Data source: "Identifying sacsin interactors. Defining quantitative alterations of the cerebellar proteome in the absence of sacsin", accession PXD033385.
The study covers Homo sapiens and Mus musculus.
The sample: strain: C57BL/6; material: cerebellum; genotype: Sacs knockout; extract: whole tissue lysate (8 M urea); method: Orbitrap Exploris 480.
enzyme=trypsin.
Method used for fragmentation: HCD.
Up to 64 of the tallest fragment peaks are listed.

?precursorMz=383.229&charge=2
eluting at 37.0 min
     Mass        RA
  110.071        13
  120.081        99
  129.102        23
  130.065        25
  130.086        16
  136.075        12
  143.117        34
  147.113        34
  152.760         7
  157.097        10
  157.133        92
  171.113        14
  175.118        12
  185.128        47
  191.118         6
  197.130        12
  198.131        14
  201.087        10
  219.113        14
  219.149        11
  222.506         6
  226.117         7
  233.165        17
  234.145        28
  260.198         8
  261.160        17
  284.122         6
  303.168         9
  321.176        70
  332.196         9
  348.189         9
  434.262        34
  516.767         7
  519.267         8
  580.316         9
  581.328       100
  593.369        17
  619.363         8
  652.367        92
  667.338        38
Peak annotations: imm. F (120.081), y1-18 (129.102), y1-17 (130.086), y1 (147.113), a2 (157.133), b2 (185.128), internal AF-28 (191.118), internal AF (219.113), internal FL-28 (233.165), y2 (234.145), internal FL (261.160), y3-18 (303.168), y3 (321.176), b3 (332.196), internal FLS (348.189), y4 (434.262), y5 (581.328), y6 (652.367)
Candidate peptides:
1. LAFLSSK (confidence 0.99)
Chemical formula: C36H60N8O10
Monoisotopic mass: 764.4432 Da
Explained intensity: 71%
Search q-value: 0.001
Measured neutral mass: 764.443 Da